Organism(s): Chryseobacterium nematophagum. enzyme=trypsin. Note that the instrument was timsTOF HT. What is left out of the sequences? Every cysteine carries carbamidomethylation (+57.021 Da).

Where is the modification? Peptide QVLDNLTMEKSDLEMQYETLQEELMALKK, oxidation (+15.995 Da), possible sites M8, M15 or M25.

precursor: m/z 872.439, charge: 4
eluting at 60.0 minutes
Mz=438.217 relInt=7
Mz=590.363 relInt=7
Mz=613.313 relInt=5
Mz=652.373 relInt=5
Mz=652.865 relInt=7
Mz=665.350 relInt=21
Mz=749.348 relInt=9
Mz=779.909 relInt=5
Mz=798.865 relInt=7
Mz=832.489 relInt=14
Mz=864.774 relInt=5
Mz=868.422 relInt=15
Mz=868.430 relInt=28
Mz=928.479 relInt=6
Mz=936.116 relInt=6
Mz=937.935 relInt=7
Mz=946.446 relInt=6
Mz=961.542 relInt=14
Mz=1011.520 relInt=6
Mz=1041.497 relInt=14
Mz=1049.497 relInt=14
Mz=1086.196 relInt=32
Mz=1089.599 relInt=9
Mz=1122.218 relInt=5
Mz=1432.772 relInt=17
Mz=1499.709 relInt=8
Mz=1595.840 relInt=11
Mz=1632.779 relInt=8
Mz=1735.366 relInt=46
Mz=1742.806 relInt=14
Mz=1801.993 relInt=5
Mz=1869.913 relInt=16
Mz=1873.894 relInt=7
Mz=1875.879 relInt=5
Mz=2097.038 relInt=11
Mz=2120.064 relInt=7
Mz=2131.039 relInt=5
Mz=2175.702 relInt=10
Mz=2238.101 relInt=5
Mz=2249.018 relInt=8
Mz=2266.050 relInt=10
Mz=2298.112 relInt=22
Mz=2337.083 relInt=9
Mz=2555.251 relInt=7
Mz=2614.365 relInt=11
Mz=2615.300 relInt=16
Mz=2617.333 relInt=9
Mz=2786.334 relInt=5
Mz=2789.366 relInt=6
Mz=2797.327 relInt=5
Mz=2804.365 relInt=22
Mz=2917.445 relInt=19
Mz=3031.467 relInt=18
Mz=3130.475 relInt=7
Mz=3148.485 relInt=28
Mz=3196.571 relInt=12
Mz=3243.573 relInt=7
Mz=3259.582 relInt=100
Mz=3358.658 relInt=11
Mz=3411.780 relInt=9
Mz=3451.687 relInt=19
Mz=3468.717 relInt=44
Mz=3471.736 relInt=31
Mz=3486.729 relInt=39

The ion evidence from b14 at 1632.779 and y17 at 2097.038 matches a modified M8 and not a modification on M15. Checked against y7 at 832.489, y8 at 961.542 and y12 at 1432.772: M8 fits, no fit for M25. Modified at M8: QVLDNLTM[Oxidation]EKSDLEMQYETLQEELMALKK.

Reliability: probable, 90%
Alternative assignments: QVLDNLTMEKSDLEM[Oxidation]QYETLQEELMALKK, outside chance, 10%
Peak identities for the first candidate: 590.363 (y5) | 832.489 (y7) | 961.542 (y8) | 1089.599 (y9) | 652.373 (y11 2+) | 1432.772 (y12) | 1595.840 (y13) | 2097.038 (y17) | 2804.365 (y23) | 2917.445 (y24) | 3031.467 (y25) | 1049.497 (y26 3+) | 3259.582 (y27) | 3358.658 (y28) | 1632.779 (b14) | 946.446 (b16 2+) | 2786.334 (y23-H2O) | 1873.894 (b16-H2O) | 937.935 (b16-NH3 2+) | 3486.729 (precursor)